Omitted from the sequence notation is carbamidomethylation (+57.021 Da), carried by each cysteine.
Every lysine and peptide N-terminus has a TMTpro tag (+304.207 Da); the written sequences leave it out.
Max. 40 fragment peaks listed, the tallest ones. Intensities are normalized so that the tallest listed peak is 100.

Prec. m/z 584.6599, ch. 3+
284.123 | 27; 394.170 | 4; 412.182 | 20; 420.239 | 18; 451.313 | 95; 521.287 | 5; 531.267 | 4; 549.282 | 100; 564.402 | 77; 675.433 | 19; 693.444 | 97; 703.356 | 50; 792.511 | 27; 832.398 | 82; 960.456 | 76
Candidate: DEPGEQVELK (confidence 99%)
Formula: C64[13C]14H128N14[15N]4O26
Calculated monoisotopic mass: 1750.9598 Da
Matched intensity: 86%
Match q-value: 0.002
Protein: Hypoxia up-regulated protein 1 (HYOU1, Q9Y4L1)
Location: 614-623
Order not shown by the fragments: P3-G4, L9-K10
Fragment ions:
- int EPG, 284.123
- int PGEQ, 412.182
- b1, 420.239
- a2, 521.287
- b2-H2O, 531.267
- b2, 549.282
- y2, 564.402
- y3-H2O, 675.433
- y3, 693.444
- b4, 703.356
- y4, 792.511
- b5, 832.398
- b6, 960.456

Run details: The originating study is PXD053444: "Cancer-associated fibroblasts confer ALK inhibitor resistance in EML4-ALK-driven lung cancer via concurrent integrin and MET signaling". The sample was taken from Homo sapiens. The sample was digested using trypsin. Acquisition instrument: Q Exactive.